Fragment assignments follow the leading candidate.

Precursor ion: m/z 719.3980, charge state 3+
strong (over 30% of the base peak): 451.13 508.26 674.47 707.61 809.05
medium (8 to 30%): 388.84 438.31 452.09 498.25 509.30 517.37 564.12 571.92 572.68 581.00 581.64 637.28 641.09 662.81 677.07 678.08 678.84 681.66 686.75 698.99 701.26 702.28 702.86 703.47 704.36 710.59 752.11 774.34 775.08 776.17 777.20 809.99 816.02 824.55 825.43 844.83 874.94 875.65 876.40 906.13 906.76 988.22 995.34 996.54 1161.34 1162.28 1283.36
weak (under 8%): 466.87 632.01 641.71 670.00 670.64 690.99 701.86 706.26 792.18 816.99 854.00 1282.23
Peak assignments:
451.13	y1 +K(+304.21)
508.26	y2 +G
637.28	y3 +E
752.11	y4 +D
809.05	y5 +G
995.34	y6 +W
498.25	y6(2+)
641.09	y9(2+) +GTQ
690.99	y10(2+) +V
677.07	b4
776.17	b5 +V
466.87	b7(2+) +VG
517.37	b8(2+) +T
1161.34	b9 +Q
581.64	b9(2+)
674.47	b10(2+) +W
702.86	b11(2+) +G
792.18	y5-NH3
632.01	y9-H2O(2+)
452.09	y1 M+1
509.30	y2 M+1
678.08	b4 M+1
777.20	b5 M+1
809.99	y5 M+1
Best match: (+304.21)-SSVVVVGTQWGDEGK(+304.21)
Confidence in the match: confident, 99%
Competing matches: none close
Elemental formula: C83[13C]14H156N20[15N]4O30; Calculated mass: 2155.1770 Da; Explained intensity: 51%; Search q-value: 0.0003; Order not shown by the fragments: S1-V4

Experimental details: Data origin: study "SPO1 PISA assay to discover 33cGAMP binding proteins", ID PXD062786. This sample is of Bacillus phage SPO1 origin. The study asks which proteins in Bacillus phage SPO1-infected cell lysate bind the bacterial immune signal 3′3′-cGAMP, as part of discovering the anti-CBASS protein Acb4. Lysates were incubated with buffer, 3′3′-cGAMP or 3′3′-cGG, heated across a temperature gradient, and the soluble proteins were compared by TMT-multiplexed proteome integral solubility alteration (PISA) proteomics. Sample conditions: material: phage-infected cell lysate; extract: soluble protein after heat treatment (PISA); multiplexed conditions: buffer control, 3′3′-cGAMP 200 µM, 3′3′-cGG 200 µM; heat gradient 48–58 °C. Proteins were cut into peptides with trypsin. Instrument: Orbitrap Eclipse, CID. The fragment scans are low resolution (about ±0.5 m/z).